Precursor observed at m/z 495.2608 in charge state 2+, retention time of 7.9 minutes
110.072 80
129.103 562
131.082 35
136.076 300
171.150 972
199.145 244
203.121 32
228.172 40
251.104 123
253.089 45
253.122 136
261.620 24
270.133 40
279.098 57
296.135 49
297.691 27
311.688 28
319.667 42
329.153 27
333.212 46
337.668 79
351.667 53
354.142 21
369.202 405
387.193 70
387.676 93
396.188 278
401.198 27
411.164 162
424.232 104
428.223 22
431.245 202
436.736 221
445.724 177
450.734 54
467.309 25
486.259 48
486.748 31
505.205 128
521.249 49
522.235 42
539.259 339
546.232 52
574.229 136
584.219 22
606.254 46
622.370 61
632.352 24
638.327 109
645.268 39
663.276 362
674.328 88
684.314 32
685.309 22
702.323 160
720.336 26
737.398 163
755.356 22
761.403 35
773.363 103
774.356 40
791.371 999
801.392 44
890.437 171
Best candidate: VVKGTHDYA
Probability: 99%
Formula: C44H68N12O14; Monoisotopic mass: 988.4978 Da; Error: +9.3 ppm; Explained intensity: 65%; Backbone bonds with an ion: 8 of 8; Neutral mass: 988.507 Da; Order taken from the database: none
Annotation: 253.12 is y(2), 505.21 is y(4), 606.25 is y(5), 663.28 is y(6), 791.37 is y(7), 396.19 is y(7)++, 890.44 is y(8), 445.72 is y(8)++, 199.15 is b(2), 622.37 is b(6), 311.69 is b(6)++, 737.40 is b(7), 369.20 is b(7)++, 450.73 is b(8)++, 645.27 is y(6)-H2O, 773.36 is y(7)-H2O, 387.68 is y(7)-NH3++, 171.15 is a(2), 486.75 is p-NH3++, 228.17 is int VK, 251.10 is int DY-CO, 279.10 is int DY, 296.14 is int GTH, 354.14 is int THD, 411.16 is int GTHD, 424.23 is int KGTH, 110.07 is Imm-H, 136.08 is Imm-Y

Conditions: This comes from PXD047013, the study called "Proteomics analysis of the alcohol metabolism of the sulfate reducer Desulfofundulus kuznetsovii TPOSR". Species of origin: Desulfofundulus sp. TPOSR. Sample details: strain: TPOSR (DSM 110707); genome: GCF_011393055.1; material: cells; treatment: lactate (20 mM) as electron donor; time: mid-exponential phase. Digest: trypsin. Instrument used: Orbitrap Exploris 480. Fragmentation used: HCD.